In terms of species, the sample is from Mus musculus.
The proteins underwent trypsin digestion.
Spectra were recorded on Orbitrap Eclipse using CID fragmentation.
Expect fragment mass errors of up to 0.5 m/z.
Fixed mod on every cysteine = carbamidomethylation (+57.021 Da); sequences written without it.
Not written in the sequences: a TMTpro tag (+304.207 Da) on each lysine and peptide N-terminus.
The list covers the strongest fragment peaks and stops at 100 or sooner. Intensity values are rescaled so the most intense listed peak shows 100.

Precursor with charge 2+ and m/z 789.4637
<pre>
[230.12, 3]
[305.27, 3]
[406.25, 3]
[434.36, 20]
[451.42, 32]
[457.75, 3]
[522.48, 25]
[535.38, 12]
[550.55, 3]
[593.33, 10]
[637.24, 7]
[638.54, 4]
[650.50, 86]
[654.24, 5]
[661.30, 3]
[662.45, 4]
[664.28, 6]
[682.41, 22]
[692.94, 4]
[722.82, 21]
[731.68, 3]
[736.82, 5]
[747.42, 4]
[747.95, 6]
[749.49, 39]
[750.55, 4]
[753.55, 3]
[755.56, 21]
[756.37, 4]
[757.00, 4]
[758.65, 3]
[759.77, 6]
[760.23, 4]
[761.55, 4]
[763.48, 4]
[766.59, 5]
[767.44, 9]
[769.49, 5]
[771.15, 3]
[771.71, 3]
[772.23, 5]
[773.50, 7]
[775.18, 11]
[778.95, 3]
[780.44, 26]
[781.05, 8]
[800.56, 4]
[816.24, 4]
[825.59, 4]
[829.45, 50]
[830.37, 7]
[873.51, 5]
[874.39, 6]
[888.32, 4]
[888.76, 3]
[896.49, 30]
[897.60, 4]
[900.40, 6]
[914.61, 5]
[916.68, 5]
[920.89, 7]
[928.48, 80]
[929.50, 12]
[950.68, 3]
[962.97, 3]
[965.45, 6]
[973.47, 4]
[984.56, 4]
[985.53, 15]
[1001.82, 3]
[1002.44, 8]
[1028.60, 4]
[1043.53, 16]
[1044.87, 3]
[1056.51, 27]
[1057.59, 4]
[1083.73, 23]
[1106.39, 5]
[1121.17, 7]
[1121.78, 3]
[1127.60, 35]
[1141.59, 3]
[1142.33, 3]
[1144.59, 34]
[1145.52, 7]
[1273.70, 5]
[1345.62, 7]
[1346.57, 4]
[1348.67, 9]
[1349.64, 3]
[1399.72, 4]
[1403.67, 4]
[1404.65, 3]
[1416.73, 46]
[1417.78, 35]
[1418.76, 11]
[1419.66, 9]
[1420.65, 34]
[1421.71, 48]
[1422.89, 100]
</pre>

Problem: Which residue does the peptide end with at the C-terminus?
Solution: K = lysine.

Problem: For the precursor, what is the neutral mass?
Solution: 1576.913 Da; that is (m/z − 1.00728) times 2.

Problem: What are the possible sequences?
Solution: ETFFVGAAK
How sure: secure, 99%
Next best: nothing close

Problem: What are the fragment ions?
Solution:
ion	m/z
y4	650.50
b5	928.48
b4	829.45
y5	749.49
b8	1127.60
y8	1144.59
y1	451.42
y6	896.49
b7	1056.51
precursor-18^2+	780.44
y2 or y7^2+	522.48
b3	682.41
b1	434.36
y7	1043.53
b6	985.53
b2	535.38
b5 isotope	929.50
y3	593.33
y8 isotope	1145.52
b4 isotope	830.37
b3-18	664.28
y5 isotope	750.55
b7 isotope	1057.59
y6 isotope	897.60
a1	406.25

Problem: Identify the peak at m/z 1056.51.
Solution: Peak at m/z 1056.51, assigned b7: the first 7 residues (ETFFVGA), charge 1+.

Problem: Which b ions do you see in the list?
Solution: b1, b2, b3, b4, b5, b6, b7 and b8.

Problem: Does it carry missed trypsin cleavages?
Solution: There are none.

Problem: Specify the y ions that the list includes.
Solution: y1, y3, y4, y5, y6, y7 and y8.